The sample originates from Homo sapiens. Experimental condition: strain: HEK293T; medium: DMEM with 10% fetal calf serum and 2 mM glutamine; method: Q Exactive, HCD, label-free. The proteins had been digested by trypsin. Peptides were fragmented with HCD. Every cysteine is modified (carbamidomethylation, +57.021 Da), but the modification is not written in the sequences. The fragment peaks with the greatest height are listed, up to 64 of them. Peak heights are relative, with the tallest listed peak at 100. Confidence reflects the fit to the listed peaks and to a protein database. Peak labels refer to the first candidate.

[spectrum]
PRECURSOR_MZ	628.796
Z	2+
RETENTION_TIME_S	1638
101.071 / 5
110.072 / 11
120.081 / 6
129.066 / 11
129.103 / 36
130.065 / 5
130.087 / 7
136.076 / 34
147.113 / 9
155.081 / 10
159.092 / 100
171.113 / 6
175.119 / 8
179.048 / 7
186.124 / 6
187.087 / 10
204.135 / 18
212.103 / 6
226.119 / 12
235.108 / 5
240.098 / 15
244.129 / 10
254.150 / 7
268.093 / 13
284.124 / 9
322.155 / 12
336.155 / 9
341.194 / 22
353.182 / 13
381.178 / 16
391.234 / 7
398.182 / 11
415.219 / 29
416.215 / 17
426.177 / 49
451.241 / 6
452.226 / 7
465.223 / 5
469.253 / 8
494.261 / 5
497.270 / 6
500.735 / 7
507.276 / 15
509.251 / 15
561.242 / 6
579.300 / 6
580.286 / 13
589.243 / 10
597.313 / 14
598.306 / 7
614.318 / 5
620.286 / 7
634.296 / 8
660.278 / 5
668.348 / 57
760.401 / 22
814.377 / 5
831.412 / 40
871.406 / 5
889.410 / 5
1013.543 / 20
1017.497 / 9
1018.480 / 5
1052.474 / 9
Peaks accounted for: 147.113 (y1+ +K); 204.135 (y2+ +G); 341.194 (y3+ +H); 469.253 (y4+ +Q); 597.313 (y5+ +Q); 668.348 (y6+ +A); 831.412 (y7+ +Y); 1017.497 (y8+ +W); 509.251 (y8++); 240.098 (b2+ +(pyro)-QQ); 426.177 (b3+ +W); 589.243 (b4+ +Y); 660.278 (b5+ +A); 129.103 (y1-H2O+); 130.087 (y1-NH3+); 186.124 (y2-H2O+); 451.241 (y4-H2O+); 452.226 (y4-NH3+); 580.286 (y5-NH3+); 500.735 (y8-NH3++); 212.103 (a2+); 398.182 (a3+); 620.286 (p-NH3++); 235.108 (internal-YA); 465.223 (internal-AQQH); 101.071 (Imm-Q); 110.072 (Imm-H); 136.076 (Imm-Y); 159.092 (Imm-W)
Top candidate: (pyro)-QQWYAQQHGK - high
Chemical formula: C57H77N17O16; Explained intensity: 61%; Backbone bonds with an ion: 8 of 9